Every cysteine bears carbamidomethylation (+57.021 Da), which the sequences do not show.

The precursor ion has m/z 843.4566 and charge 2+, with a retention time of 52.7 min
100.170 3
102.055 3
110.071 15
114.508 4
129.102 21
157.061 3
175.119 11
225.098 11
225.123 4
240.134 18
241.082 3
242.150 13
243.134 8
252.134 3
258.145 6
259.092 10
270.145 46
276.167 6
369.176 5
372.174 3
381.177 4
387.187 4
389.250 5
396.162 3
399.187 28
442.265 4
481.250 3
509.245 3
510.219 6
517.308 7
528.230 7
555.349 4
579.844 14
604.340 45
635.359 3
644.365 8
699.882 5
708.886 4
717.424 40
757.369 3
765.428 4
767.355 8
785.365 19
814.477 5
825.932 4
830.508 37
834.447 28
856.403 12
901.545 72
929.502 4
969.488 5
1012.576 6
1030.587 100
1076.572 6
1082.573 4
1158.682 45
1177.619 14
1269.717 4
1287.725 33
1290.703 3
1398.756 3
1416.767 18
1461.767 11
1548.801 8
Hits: {"[Formyl]-QLEEKEALISQLTR": "90%"}
Elemental formula: C72H124N20O26
Calculated mass: 1684.8996 Da
Error: -0.5 ppm
Share of listed intensity explained: 86%
Source protein: Myosin-6 (MYH6, P13533)
Position in protein: 1292-1305
Protein's organism: Homo sapiens
Assignments: imm(E) = 102.055, b1 = 157.061, y1 = 175.119, int(LE-H2O) = 225.123, int(EK-H2O) = 240.134, int(EE-H2O) = 241.082, a2 = 242.150, int(LE) = 243.134, b2-H2O = 252.134, int(EK) = 258.145, int(EE) = 259.092, b2 = 270.145, y2 = 276.167, int(EEK-H2O) = 369.176, int(LEE) = 372.174, b3-H2O = 381.177, int(EEK) = 387.187, y3 = 389.250, b3 = 399.187, int(KEAL) = 442.265, b4-H2O = 510.219, y4 = 517.308, b4 = 528.230, y10++ = 579.844, y5 = 604.340, y11-H2O++ = 635.359, y11++ = 644.365, y12-H2O++ = 699.882, y12++ = 708.886, y6 = 717.424, a6 = 757.369, y13++ = 765.428, b6-H2O = 767.355, b6 = 785.365, y7 = 830.508, precursor-H2O++ = 834.447, b7 = 856.403, y8 = 901.545, b8 = 969.488, y9-H2O = 1012.576, y9 = 1030.587, b9 = 1082.573, y10 = 1158.682, y11-H2O = 1269.717, y11 = 1287.725, y12-H2O = 1398.756, y12 = 1416.767

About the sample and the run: The sample was sourced from Homo sapiens. Sample details: material: right atrium biopsy; clinical group: mitral valve regurgitation; fraction: 1. Peptides were generated by digestion with trypsin. Acquired on Q Exactive with HCD.